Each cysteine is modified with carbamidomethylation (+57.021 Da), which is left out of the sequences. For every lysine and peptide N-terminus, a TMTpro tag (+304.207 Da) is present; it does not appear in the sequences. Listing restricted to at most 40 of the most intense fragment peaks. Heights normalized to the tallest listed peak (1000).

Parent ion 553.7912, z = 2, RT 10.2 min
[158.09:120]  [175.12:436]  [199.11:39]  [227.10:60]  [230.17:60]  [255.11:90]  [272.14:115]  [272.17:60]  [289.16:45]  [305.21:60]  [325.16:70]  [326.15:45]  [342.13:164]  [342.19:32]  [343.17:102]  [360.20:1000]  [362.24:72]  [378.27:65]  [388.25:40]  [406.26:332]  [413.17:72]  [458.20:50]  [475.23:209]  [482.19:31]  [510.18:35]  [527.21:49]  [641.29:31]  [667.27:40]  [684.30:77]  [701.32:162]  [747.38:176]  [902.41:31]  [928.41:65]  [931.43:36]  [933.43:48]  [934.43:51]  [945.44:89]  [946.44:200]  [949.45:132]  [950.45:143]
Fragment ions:
158.09 → y(1)-NH3
175.12 → y(1)
199.11 → internal PE-CO
227.10 → internal PE
272.14 → y(2)-NH3
289.16 → y(2)
305.21 → whole tag
342.13 → internal PED
342.19 → y(3)-H2O
343.17 → y(3)-NH3
360.20 → y(3)
378.27 → a(1)
406.26 → b(1)
413.17 → internal PEDA
458.20 → y(4)-NH3
475.23 → y(4)
527.21 → internal PEDAN
684.30 → y(6)-NH3
701.32 → y(6)
747.38 → b(4)
Best match: TPEDANR (0.99)
Modified residues: only the fixed ones | Elemental formula: C39[13C]7H76N12[15N]2O17 | Theoretical neutral mass: 1105.5688 Da | Precursor mass error: -0.9 ppm | Share of listed intensity explained: 71% | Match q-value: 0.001 | Precursor neutral mass: 1105.568 Da | Order not fixed by the main ion series: P2-E3

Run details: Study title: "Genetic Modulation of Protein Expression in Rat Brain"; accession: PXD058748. The sample was prepared from Rattus norvegicus. Sample conditions: material: whole brain. The enzyme used for digestion was trypsin. Instrument used: Orbitrap Fusion. Fragmentation used: HCD.